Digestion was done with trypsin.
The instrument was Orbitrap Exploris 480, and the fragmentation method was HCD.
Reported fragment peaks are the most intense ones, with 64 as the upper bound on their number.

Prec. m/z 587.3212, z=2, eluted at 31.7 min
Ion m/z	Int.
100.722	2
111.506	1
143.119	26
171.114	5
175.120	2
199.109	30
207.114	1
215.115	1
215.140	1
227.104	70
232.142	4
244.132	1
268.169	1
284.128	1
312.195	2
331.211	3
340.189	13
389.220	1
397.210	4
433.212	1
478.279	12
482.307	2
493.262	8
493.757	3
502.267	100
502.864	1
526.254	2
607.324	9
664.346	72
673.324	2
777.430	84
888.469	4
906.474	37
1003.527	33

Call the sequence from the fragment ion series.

Since the precursor at m/z 587.3212 has charge 2+, its neutral mass is 1172.628 Da.

y ladder (C-terminus first), start = water + proton (19.018):
y1 175.120: +156.102 = R
y2 232.142: +57.022 = G
y3 331.211: +99.069 = V
y4 478.279: +147.068 = F
y5 607.324: +129.045 = E
y6 664.346: +57.022 = G
y7 777.430: +113.084 = L/I
y8 906.474: +129.044 = E
y9 1003.527: +97.053 = P
Delta mass, final y ion to intact peptide (MH+): 170.11 = tentatively A + V, or G + L/I, order unknown

Beginning at a proton (1.007), read the b ions from the N-terminus:
b2 171.114: +170.107 = tentatively A + V, or G + L/I, order unknown
b3 268.169: +97.055 = P
b4 397.210: +129.041 = E

Sequence with mass gaps: [170.107]PELGEFVGR. Mass does not tell L from I, so L stands for either.

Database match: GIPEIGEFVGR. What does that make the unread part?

Gap 170.107 -> GI (170.106)
The peptide's calculated mass is 1172.619 Da.

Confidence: confident
Peak identities:
143.119 a2
171.114 b2
175.120 y1
199.109 int(PE-CO)
215.115 y2-NH3
227.104 int(PE)
232.142 y2
268.169 b3
331.211 y3
340.189 int(IPE)
389.220 y7^2
397.210 b4
433.212 int(GEFV)
478.279 y4
493.262 y9-H2O^2
493.757 y9-NH3^2
502.267 y9^2
526.254 int(PEIGE)
607.324 y5
664.346 y6
673.324 int(PEIGEF)
777.430 y7
888.469 y8-H2O
906.474 y8
1003.527 y9